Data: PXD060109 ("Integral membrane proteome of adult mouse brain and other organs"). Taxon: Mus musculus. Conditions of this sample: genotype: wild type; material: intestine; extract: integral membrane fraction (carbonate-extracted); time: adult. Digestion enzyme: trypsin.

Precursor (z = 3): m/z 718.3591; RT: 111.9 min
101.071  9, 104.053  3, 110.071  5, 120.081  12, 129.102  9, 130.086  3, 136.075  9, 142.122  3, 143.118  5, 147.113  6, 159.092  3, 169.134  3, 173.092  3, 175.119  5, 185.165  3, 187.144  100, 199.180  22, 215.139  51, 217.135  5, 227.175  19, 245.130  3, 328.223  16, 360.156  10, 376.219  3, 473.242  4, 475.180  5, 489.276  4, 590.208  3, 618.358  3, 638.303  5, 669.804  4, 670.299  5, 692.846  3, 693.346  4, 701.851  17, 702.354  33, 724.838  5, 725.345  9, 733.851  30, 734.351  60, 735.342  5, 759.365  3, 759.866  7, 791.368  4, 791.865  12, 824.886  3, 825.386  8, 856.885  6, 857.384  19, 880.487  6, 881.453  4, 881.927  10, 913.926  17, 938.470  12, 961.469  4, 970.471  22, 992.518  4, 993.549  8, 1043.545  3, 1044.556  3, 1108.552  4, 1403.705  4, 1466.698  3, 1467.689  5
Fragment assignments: 147.113 [y1 +K]; 489.276 [y4 +RGE]; 992.518 [y8]; 1466.698 [y12]; 733.851 [y12++]; 791.368 [y13++ +D]; 856.885 [y14++ +M]; 215.139 [b2 +TI]; 328.223 [b3 +I]; 129.102 [y1-H2O]; 130.086 [y1-NH3]; 1043.545 [y9-CH4SO]; 701.851 [y12-CH4SO++]; 724.838 [y12-H2O++]; 725.345 [y12-NH3++]; 759.365 [y13-CH4SO++]; 824.886 [y14-CH4SO++]; 187.144 [a2]; 360.156 [int. LMD]; 473.242 [int. ILMD]; 475.180 [int. DPFD]; 590.208 [int. PFDDD]; 104.053 [Imm-M]; 120.081 [Imm-F]; 1044.556 [y9-CH4SO iso1]
Best match: TIILMDPFDDDLM[Oxidation]KRGEK
Confidence: strong
Mods: oxidation on M13 | Chemical formula: C93H153N23O31S2 | Monoisotopic mass: 2152.0544 Da | Mass error: +0.5 ppm | Matched intensity: 46% | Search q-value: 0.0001 | Protein: Long-chain-fatty-acid--CoA ligase 5 (Acsl5, Q8JZR0) | Position in protein: 208-225 | Species: Mus musculus